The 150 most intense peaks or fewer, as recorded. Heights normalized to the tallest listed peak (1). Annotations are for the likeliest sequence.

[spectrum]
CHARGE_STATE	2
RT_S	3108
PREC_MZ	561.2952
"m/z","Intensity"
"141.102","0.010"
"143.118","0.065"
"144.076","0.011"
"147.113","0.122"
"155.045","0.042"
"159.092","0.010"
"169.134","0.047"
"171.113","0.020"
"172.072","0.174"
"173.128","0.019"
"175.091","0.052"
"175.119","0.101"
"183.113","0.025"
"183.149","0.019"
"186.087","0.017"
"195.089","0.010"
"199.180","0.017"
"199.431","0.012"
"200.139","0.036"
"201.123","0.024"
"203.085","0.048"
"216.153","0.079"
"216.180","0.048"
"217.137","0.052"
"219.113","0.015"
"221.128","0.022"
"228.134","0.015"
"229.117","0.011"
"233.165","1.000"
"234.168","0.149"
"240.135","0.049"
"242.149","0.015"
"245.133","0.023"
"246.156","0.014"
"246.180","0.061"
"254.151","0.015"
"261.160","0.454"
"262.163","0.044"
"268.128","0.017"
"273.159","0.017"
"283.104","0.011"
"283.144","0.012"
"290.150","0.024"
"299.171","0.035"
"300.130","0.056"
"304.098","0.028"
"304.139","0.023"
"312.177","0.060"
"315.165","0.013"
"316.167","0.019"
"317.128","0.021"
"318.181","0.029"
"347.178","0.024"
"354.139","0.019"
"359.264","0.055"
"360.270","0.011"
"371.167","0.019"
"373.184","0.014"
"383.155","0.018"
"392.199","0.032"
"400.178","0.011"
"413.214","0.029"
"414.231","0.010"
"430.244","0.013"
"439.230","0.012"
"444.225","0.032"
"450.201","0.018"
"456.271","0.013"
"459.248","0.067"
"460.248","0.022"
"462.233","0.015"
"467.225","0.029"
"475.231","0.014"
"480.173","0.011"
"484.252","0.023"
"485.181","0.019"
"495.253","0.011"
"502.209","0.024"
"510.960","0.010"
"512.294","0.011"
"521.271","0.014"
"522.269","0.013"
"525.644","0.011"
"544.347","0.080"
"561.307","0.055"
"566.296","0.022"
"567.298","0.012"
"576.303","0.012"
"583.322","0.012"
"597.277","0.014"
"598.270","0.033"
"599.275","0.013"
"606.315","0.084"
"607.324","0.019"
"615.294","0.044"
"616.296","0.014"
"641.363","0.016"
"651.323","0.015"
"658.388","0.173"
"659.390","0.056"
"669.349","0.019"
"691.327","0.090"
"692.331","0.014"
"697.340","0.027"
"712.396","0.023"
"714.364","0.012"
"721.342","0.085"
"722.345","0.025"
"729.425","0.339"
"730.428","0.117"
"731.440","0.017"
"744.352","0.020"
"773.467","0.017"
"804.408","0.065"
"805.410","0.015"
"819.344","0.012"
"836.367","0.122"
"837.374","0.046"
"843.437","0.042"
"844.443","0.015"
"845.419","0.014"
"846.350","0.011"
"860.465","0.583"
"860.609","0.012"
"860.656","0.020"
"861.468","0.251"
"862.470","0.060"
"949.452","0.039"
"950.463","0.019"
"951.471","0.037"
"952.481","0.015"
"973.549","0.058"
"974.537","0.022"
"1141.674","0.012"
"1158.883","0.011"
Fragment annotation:
143.118,a2
147.113,y1
171.113,b2
246.180,y2
318.181,b3
576.303,y5
691.327,y6
692.331,y6 M+1
804.408,y7
805.410,y7 M+1
951.471,y8
952.481,y8 M+1
Peptide matches: {"GLFLDENSVK": 0.90}
Modified residues: none; Monoisotopic mass: 1120.5764 Da; Error: -0.5 ppm; Matched intensity: 8%; Cleavages seen: 6 of 9; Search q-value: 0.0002; Protein: Fraser extracellular matrix complex subunit 1 (FRAS1, F1N740); Organism: Bos taurus; Observed mass: 1120.576 Da
Probably mixed in: GNLDDFFHR (2+, m/z 560.76): b2 172.072, y1 175.119, y2 312.177, y3 459.248, y4 606.315, y5 721.342, y6 836.367, y7 949.452

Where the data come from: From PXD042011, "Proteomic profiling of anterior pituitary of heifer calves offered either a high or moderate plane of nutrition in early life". The sample analysed here came from Bos taurus. Digestion protease: trypsin. The mass spectrometer used was Q Exactive HF, with HCD as the fragmentation method.